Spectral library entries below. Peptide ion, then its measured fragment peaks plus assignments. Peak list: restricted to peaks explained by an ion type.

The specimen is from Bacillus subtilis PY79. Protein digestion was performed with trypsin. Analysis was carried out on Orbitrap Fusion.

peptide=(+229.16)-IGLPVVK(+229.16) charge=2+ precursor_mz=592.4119
[1183.821]=100 precursor
[671.467]=75 y4
[230.171]=64 tag ion
[400.277]=40 b2
[513.361]=35 b3
[376.277]=31 y1
[485.366]=24 a3
[475.346]=22 y2
[841.573]=21 y6
[343.255]=15 b1
[315.260]=15 a1
[709.483]=14 b5
[808.552]=7 b6
[681.488]=6 a5
[784.551]=4 y5
[574.414]=4 y3
[610.413]=4 b4
[372.282]=2 a2
[780.557]=2 a6
Assignment confidence: 0.99

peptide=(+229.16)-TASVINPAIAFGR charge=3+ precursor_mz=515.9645
[588.358]=100 b4
[731.423]=77 y7
[489.289]=74 b3
[563.332]=51 y5
[701.443]=39 b5
[815.486]=38 b6
[450.248]=34 y4
[634.370]=31 y6
[560.363]=28 a4
[570.347]=26 b4-H2O
[230.171]=24 tag ion
[845.466]=17 y8
[471.278]=15 b3-H2O
[169.097]=13 int. PA
[402.256]=11 b2
[379.210]=10 y3
[141.102]=8 int. PA-CO
[175.119]=8 y1
[362.184]=8 y3-NH3
[461.294]=6 a3
[282.182]=6 int. PAI
[120.081]=6 imm. F
[331.219]=5 b1
[228.135]=5 int. IN
[215.114]=5 y2-NH3
[353.220]=4 int. PAIA
[212.103]=4 int. NP
[787.491]=4 a6
[714.398]=4 y7-NH3
[433.221]=4 y4-NH3
[158.093]=4 y1-NH3
[828.441]=3 y8-NH3
[232.141]=3 y2
[185.129]=3 int. AI
[374.261]=2 a2
[283.141]=2 int. NPA
[546.307]=2 y5-NH3
Assignment confidence: 0.90

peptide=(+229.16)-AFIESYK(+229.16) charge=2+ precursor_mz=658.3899
[230.171]=100 tag ion
[448.277]=59 b2
[690.404]=47 b4
[626.373]=44 y3
[301.208]=43 b1
[755.416]=32 y4
[1015.568]=32 y6
[376.277]=31 y1
[561.361]=29 b3
[777.436]=26 b5
[273.213]=25 a1
[868.499]=23 y5
[539.341]=19 y2
[420.282]=15 a2
[533.366]=11 a3
[662.409]=8 a4
[940.497]=8 b6
[912.502]=7 a6
[120.081]=7 imm. F
[737.406]=6 y4-H2O
[136.076]=5 imm. Y
Assignment confidence: 0.90